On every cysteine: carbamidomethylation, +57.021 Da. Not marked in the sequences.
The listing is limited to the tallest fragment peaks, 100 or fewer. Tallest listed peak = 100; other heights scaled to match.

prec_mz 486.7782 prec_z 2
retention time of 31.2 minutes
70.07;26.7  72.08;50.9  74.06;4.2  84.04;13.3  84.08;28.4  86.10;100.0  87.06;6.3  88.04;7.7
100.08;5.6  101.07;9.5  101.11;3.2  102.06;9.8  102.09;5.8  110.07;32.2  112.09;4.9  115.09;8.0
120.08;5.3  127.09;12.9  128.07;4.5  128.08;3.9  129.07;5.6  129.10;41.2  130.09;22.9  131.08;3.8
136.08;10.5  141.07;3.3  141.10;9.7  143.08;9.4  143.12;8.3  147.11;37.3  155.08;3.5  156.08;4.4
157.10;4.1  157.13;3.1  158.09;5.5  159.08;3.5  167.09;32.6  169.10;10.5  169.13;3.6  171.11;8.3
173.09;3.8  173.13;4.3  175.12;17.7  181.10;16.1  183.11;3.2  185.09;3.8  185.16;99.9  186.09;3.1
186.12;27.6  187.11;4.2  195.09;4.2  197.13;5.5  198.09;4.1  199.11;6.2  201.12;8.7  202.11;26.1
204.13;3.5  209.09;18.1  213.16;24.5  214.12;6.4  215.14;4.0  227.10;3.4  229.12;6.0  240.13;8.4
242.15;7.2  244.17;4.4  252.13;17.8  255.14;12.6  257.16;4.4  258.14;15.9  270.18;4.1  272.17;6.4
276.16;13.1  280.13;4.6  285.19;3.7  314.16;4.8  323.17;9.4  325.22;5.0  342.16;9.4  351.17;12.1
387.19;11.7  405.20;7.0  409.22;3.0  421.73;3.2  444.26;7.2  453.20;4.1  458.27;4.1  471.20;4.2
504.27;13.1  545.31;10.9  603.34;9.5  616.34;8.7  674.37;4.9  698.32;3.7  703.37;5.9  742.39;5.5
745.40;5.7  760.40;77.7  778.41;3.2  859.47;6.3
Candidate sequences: {"LVGSATTAPR": "99%"}
Elemental formula: C41H73N13O14 | Explained intensity: 39% | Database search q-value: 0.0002 | Protein: Putative cytochrome P450 CYP13A5 (cyp-13A5, Q27514) | Position in protein: 499-508 | Species: Caenorhabditis elegans | Order taken from the database: T7-A8
Identified fragments: y1 = 175.12; y2 = 272.17; y4 = 444.26; y5 = 545.31; y6 = 616.34; y7 = 703.37; y8 = 760.40; y9 = 859.47; b2 = 213.16; b3 = 270.18; y1-NH3 = 158.09; y2-NH3 = 255.14; y8-H2O = 742.39; a2 = 185.16; imm. P = 70.07; imm. V = 72.08; imm. T = 74.06; imm. L/I = 86.10; imm. R-NH3 = 112.09

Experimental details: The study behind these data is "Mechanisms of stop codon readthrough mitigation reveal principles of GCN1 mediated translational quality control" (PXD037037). Organisms in this study: Caenorhabditis elegans and Homo sapiens. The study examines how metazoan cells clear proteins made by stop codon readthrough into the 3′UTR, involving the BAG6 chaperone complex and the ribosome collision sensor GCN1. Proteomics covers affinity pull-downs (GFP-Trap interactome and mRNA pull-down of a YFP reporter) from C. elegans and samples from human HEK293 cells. enzyme=trypsin. Instrument and fragmentation method: Q Exactive HF, HCD.